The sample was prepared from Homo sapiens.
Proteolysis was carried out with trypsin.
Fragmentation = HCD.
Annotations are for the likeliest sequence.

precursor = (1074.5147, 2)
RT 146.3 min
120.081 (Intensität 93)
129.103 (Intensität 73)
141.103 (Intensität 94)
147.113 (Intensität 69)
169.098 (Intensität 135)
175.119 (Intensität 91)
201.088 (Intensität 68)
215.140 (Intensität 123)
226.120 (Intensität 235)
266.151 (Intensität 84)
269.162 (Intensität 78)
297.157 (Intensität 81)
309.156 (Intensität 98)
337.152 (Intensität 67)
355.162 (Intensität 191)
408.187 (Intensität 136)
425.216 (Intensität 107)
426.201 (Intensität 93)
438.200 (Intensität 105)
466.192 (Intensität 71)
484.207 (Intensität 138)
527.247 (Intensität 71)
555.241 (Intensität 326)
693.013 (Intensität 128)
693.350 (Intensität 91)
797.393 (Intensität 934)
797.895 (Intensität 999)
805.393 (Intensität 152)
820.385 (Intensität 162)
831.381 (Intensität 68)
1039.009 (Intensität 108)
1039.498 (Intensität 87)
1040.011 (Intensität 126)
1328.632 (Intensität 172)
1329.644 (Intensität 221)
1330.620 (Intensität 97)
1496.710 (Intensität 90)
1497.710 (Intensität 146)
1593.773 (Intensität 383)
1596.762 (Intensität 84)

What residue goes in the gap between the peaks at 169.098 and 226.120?
The peaks are 57.022 apart, matching glycine (G) with residue mass 57.021.

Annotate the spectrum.
120.081 [F immonium], 141.103 [a2], 169.098 [b2], 175.119 [y1], 201.088 [internal AE], 226.120 [b3], 266.151 [internal PPA], 269.162 [a4], 297.157 [b4], 355.162 [internal PGAE], 408.187 [b5-H2O], 425.216 [y3], 426.201 [b5], 484.207 [internal PGAEE], 527.247 [a6], 555.241 [b6], 797.393 [y14^2], 797.895 [y14^2 M+1], 820.385 [b9], 831.381 [y6], 1328.632 [y11], 1329.644 [y11 M+1], 1496.710 [y13], 1497.710 [y13 M+1], 1593.773 [y14]

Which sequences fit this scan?
APGAEEPPAPTAVQ[+0.9840]C[+57.0215]FVYSR (near certain, 99%)

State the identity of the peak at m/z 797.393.
m/z: 797.393 | Ion: y14^2 | Description: the last 14 residues (PPAPTAVQCFVYSR), charge 2+

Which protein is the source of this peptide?
Gamma-glutamylaminecyclotransferase (GGACT, Q9BVM4), residues 102 to 121.

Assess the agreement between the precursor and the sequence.
Theoretical m/z = 1074.5070, thus error = +7.2 ppm.

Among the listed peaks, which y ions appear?
y1, y3, y6, y11, y13 and y14.